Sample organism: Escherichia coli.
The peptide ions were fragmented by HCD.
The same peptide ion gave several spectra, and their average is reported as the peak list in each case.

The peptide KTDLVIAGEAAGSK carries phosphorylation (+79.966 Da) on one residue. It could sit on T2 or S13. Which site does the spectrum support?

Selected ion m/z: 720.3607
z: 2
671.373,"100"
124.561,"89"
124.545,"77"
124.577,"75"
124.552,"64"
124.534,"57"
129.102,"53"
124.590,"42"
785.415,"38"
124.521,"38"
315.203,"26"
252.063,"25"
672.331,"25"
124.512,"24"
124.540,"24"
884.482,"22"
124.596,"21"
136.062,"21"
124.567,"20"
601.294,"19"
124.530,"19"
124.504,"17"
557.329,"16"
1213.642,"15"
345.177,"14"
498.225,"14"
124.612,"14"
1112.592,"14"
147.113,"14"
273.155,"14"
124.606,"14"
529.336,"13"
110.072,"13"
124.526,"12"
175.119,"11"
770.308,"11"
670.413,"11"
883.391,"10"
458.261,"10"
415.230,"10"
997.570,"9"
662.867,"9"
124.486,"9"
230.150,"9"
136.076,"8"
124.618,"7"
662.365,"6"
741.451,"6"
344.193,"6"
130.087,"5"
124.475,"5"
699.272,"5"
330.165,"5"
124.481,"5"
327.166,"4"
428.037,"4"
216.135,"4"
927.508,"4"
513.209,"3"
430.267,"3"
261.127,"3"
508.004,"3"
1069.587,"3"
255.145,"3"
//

The site is S13, and the peptide is written KTDLVIAGEAAGS(ph)K. Fits S13, not T2: b5 at 557.329, b6 at 670.413 and y8 at 770.308.

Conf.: high, 99%
Assignments: 129.10 [y1-H2O]; 130.09 [y1-NH3]; 147.11 [y1]; 216.14 [y2-H3PO4]; 230.15 [b2]; 273.16 [y3-H3PO4]; 327.17 [b3-H2O]; 330.17 [internal TDL]; 344.19 [y4-H3PO4]; 345.18 [b3]; 415.23 [y5-H3PO4]; 430.27 [a4]; 458.26 [b4]; 513.21 [y5]; 529.34 [a5]; 557.33 [b5]; 601.29 [y7-H3PO4]; 670.41 [b6]; 671.37 [precursor-H3PO4++]; 672.33 [y8-H3PO4]; 699.27 [y7]; 741.45 [b7]; 770.31 [y8]; 785.42 [y9-H3PO4]; 883.39 [y9]; 884.48 [y10-H3PO4]; 927.51 [b9]; 997.57 [y11-H3PO4]; 1069.59 [b11]; 1112.59 [y12-H3PO4]; 1213.64 [y13-H3PO4]